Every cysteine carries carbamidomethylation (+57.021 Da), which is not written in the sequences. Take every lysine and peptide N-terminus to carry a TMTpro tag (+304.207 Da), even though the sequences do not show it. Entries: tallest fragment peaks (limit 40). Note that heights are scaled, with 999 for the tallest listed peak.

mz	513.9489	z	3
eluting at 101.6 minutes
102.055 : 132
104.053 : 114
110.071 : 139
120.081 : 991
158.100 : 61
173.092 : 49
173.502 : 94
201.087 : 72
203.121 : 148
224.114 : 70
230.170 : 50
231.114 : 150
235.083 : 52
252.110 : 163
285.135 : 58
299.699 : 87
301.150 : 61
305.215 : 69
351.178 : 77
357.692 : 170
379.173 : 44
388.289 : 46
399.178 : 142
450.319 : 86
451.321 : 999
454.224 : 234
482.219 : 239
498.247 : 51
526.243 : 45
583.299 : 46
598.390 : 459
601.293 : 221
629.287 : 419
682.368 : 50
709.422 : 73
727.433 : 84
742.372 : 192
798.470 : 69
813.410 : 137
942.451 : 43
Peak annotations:
  451.321 y1
  120.081 immonium F
  598.390 y2
  813.410 b4
  102.055 immonium E
  104.053 immonium M
  299.699 y2 2+
  727.433 y3
  709.422 y3-H2O
  305.215 intact tag
  942.451 b5
Likeliest peptide: YTPM[+15.9949]EFK
Est. probability: 80%
Other possibilities: other, probability 20%

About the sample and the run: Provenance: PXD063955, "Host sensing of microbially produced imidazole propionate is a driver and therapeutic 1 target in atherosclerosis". Origin (species): Mus musculus. Peptides were produced with trypsin as the protease. Fragment spectra were generated by HCD and measured on Orbitrap Fusion.